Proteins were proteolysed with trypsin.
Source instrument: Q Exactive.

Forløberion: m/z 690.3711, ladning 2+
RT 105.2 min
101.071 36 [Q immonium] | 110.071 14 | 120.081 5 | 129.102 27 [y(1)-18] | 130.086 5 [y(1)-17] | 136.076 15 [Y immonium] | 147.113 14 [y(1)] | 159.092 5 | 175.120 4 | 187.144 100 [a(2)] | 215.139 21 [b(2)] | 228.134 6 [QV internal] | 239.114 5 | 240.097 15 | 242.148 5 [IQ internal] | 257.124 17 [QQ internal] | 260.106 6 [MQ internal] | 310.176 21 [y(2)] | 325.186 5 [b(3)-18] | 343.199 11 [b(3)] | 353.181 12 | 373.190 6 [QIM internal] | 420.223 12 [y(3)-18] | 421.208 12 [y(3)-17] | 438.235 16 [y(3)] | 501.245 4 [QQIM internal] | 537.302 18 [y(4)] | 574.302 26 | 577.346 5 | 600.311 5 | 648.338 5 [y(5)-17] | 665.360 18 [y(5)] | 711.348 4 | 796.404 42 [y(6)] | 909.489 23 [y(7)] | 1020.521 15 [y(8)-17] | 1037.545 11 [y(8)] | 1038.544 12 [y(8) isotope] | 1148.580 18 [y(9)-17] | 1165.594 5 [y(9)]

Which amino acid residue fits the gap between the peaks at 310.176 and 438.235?
Gap of 128.059 observed, consistent with residue mass 128.059 for glutamine (Q).

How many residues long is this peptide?
The peptide is 11 residues long.

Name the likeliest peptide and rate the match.
TIQQIMQVQYK, firm